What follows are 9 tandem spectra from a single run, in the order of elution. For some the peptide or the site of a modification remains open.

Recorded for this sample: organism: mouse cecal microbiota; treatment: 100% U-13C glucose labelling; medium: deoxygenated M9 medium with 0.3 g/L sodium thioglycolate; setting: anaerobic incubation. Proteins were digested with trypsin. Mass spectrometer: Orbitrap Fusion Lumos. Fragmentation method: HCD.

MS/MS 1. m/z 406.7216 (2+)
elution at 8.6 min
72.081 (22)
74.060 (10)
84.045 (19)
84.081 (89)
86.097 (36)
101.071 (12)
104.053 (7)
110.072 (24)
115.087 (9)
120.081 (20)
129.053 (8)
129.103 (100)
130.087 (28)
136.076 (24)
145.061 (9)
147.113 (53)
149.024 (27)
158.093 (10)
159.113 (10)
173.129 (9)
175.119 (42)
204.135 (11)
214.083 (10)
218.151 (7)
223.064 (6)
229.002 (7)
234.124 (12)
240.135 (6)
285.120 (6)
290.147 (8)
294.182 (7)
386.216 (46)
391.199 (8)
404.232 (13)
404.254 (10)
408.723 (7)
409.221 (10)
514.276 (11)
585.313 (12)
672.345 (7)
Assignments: -
Possible identities: no reliable match

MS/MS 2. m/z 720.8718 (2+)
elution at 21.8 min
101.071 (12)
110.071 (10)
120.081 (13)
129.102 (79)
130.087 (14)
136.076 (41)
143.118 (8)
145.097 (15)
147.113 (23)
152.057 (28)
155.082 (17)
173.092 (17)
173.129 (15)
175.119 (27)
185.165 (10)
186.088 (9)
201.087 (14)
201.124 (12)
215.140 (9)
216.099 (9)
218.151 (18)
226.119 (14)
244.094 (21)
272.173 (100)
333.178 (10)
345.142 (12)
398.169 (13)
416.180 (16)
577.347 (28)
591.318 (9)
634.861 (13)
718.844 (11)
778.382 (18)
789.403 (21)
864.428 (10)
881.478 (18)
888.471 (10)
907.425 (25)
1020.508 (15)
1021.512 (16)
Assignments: -
Possible identities: no reliable match

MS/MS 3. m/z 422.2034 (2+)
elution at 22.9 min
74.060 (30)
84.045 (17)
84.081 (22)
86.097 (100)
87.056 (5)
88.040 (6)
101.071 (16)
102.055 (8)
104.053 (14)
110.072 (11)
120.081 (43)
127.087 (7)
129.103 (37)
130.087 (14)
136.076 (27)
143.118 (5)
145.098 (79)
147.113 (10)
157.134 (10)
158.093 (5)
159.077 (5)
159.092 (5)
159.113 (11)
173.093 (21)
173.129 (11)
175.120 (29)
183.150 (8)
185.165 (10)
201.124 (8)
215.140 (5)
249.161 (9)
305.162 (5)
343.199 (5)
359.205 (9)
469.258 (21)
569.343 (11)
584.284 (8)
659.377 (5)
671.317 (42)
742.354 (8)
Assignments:
a(1) 74.060
immonium D 88.040
immonium F 120.081
a(2) 145.098
y(1)-NH3 158.093
int(AS) 159.077
b(2) 173.093
y(1) 175.120
y(2)-NH3 305.162
y(3) 469.258
y(4) 584.284
y(5) 671.317
y(6) 742.354
Possible identities: {"TASDFFR": "strong, 95%"}
Calculated monoisotopic mass: 842.3923 Da; Precursor error: -0.0 ppm; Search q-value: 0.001

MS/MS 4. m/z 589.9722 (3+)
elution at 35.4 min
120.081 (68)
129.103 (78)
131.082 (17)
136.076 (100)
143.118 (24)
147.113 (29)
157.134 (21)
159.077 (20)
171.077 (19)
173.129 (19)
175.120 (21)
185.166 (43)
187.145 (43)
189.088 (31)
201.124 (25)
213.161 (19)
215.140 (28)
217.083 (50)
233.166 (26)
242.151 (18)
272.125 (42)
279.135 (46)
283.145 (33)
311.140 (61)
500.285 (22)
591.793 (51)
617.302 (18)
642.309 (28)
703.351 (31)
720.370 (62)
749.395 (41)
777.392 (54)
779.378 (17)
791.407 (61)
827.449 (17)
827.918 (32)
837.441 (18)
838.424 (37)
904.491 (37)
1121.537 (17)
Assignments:
y(1)-H2O 129.103
immonium Y 136.076
y(1) 147.113
a(2) 187.145
b(2) 215.140
y(14)²⁺ 777.392
y(15)²⁺ 827.918
y(10) 1121.537
Possible identities: {"ITGYLVGTTDRWNSGK": "strong, 85%", "something else": "very weak, 15%"}
Calculated monoisotopic mass: 1766.8951 Da; Precursor error: -0.2 ppm; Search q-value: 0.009

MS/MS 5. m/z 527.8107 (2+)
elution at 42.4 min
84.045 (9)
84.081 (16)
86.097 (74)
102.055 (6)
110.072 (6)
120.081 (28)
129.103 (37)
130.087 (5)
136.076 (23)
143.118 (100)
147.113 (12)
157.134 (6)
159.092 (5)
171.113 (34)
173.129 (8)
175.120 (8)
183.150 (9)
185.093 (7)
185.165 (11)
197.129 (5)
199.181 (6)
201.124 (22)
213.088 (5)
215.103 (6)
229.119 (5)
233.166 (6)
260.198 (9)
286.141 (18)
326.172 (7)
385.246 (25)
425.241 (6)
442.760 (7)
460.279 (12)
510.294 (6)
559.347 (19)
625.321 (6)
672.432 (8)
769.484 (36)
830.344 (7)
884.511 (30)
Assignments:
immonium E-H2O 84.045
immonium K-NH3 84.081
immonium L/I 86.097
immonium E 102.055
y(1)-H2O 129.103
y(1)-NH3 130.087
a(2) 143.118
y(1) 147.113
b(2) 171.113
int(DP-CO) 185.093
int(DP) 213.088
int(VD) 215.103
y(2) 260.198
b(3) 286.141
int(DPI) 326.172
y(7)²⁺ 385.246
int(VDPI) 425.241
y(8)²⁺ 442.760
y(4) 460.279
int(PIVAE) 510.294
y(5) 559.347
y(6) 672.432
y(7) 769.484
y(8) 884.511
Possible identities: {"AVDPIVAELK": "very strong, 99%"}
Calculated monoisotopic mass: 1053.6070 Da; Precursor error: -0.2 ppm; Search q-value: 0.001

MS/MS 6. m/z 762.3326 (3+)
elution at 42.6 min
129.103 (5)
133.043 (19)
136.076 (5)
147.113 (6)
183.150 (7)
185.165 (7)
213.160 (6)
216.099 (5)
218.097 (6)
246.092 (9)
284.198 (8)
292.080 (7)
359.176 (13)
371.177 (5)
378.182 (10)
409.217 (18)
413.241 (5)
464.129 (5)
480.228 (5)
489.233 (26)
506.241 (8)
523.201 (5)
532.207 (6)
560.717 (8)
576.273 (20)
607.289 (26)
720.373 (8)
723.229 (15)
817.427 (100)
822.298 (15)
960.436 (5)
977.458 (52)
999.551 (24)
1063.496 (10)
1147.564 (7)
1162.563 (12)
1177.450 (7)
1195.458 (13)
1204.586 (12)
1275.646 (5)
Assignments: -
Possible identities: unidentified

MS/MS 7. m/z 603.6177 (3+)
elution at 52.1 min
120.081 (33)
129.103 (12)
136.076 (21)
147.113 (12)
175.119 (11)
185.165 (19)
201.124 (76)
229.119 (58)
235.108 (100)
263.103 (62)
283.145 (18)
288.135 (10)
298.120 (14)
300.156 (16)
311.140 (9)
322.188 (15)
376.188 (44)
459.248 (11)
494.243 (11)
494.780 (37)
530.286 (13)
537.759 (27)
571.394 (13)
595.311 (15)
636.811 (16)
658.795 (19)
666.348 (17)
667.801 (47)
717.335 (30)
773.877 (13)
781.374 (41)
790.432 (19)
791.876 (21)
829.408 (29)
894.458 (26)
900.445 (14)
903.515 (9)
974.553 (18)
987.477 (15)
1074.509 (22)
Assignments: -
Possible identities: no reliable match

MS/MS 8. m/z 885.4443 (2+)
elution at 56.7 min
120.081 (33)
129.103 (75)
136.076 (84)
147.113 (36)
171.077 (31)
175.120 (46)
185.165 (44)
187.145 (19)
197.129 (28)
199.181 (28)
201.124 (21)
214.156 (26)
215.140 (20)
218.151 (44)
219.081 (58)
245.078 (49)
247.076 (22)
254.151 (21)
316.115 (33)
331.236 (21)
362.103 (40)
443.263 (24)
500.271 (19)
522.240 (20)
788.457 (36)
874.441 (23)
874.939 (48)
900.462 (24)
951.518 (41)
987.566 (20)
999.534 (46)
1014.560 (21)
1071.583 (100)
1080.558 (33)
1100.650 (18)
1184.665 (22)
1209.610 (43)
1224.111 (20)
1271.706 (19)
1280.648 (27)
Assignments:
immonium F 120.081
y(1)-H2O 129.103
y(1) 147.113
b(3)-H2O 254.151
Possible identities: {"GTLTSASGETIEIFDTK": "weak, 45%", "something else": "weak, 55%"}

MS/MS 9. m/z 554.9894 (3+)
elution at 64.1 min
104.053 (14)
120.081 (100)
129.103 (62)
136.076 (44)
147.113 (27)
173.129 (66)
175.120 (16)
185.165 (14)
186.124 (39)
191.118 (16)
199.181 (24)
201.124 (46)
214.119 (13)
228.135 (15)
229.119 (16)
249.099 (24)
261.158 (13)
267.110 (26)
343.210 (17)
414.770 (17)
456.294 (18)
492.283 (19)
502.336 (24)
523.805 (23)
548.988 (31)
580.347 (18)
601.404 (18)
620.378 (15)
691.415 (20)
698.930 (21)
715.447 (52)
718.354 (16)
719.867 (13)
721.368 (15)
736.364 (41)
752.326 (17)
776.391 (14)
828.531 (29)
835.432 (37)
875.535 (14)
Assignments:
y(1)-H2O 129.103
y(1) 147.113
y(2) 261.158
y(7)²⁺ 414.770
prec-H2O³⁺ 548.988
y(6) 715.447
y(7) 828.531
b(7) 835.432
Possible identities: {"AEVERLHIIDIINK": "very weak, 25%", "something else": "moderate, 75%"}